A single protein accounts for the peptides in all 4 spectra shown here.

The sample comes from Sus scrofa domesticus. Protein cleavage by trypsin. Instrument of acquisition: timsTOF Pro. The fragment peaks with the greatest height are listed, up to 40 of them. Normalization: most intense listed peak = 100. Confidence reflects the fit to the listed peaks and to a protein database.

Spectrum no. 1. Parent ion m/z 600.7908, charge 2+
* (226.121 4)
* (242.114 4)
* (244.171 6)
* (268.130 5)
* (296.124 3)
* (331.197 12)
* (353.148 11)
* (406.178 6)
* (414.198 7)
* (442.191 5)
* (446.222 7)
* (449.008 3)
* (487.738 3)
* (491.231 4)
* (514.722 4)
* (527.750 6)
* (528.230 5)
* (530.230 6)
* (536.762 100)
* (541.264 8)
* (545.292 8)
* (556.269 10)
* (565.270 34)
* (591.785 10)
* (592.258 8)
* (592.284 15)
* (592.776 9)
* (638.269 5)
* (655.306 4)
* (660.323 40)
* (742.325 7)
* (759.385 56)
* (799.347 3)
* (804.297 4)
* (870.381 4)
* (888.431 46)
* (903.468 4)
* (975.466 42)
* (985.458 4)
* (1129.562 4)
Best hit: AGPSEVDVDSPK
Assignment confidence: 99%
Marked peaks: 226.121 b3 | 242.114 int(GPS) | 331.197 y3 | 414.198 a5 | 442.191 b5 | 446.222 y4 | 527.750 y10-H2O^2+ | 528.230 int(PSEVD) | 536.762 y10^2+ | 541.264 b6 | 545.292 y5 | 556.269 y11-H2O^2+ | 565.270 y11^2+ | 591.785 precursor-H2O^2+ | 592.284 precursor-NH3^2+ | 638.269 b7-H2O | 660.323 y6 | 759.385 y7 | 870.381 b9 | 888.431 y8 | 975.466 y9

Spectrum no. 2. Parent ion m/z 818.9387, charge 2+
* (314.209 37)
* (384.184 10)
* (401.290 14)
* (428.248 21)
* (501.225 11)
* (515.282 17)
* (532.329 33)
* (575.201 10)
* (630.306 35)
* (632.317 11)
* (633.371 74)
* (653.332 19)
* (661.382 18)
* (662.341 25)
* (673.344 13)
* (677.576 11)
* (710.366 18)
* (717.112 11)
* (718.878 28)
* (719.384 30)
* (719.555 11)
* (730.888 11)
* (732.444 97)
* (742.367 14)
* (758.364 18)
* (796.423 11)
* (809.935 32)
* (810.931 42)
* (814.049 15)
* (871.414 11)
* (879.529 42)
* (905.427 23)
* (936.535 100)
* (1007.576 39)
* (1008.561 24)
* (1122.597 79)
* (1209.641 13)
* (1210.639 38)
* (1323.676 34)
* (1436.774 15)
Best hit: SLINSDAGFVTMILR
Assignment confidence: 99%
Marked peaks: 314.209 b3 | 401.290 y3 | 428.248 b4 | 515.282 b5 | 532.329 y4 | 630.306 b6 | 633.371 y5 | 653.332 y12-H2O^2+ | 662.341 y12^2+ | 710.366 y13-NH3^2+ | 718.878 y13^2+ | 719.384 y13^2+ iso1 | 732.444 y6 | 758.364 b8 | 809.935 precursor-H2O^2+ | 879.529 y7 | 905.427 b9 | 936.535 y8 | 1007.576 y9 | 1122.597 y10 | 1209.641 y11 | 1323.676 y12 | 1436.774 y13

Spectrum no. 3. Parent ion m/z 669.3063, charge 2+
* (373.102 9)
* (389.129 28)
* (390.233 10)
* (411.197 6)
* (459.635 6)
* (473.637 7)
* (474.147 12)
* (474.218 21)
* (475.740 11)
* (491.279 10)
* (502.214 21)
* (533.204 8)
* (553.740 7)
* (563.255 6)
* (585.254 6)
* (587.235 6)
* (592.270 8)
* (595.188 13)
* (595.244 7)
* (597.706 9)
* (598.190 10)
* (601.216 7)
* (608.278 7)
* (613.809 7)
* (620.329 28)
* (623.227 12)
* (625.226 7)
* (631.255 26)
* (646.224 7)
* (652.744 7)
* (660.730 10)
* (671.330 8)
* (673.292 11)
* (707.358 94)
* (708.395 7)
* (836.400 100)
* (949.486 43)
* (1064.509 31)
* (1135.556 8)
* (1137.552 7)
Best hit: SDADLESETATAK
Assignment confidence: 99%
Marked peaks: 389.129 b4 | 390.233 y4 | 474.218 a5 | 491.279 y5 | 502.214 b5 | 620.329 y6 | 631.255 b6 | 707.358 y7 | 836.400 y8 | 949.486 y9 | 1064.509 y10 | 1135.556 y11

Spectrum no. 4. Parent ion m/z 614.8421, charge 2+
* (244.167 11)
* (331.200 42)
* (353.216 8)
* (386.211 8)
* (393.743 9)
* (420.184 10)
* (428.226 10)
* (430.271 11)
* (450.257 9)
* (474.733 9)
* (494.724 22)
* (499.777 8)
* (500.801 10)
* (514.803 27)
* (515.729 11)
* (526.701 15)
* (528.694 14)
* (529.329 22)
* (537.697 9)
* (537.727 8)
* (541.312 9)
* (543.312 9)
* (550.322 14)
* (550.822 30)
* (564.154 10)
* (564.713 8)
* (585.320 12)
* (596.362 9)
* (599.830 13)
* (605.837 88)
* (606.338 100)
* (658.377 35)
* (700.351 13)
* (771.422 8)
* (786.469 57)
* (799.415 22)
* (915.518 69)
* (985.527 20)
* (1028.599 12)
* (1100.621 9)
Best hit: EALEKEVVSPK
Assignment confidence: 99%
Marked peaks: 244.167 y2 | 331.200 y3 | 393.743 y7^2+ | 430.271 y4 | 514.803 y9^2+ | 529.329 y5 | 541.312 y10-H2O^2+ | 550.322 y10^2+ | 605.837 precursor-H2O^2+ | 606.338 precursor-NH3^2+ | 658.377 y6 | 700.351 b6 | 771.422 a7 | 786.469 y7 | 799.415 b7 | 915.518 y8 | 985.527 b9 | 1028.599 y9

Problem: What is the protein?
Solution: Nucleolar RNA helicase 2 (DDX21, A0A8D1LWS8).

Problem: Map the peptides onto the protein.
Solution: SDADLESETATAK (7-19), AGPSEVDVDSPK (62-73), EALEKEVVSPK (101-111), SLINSDAGFVTMILR (629-643).

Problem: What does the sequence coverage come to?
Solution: They cover 51 of 784 residues (7%).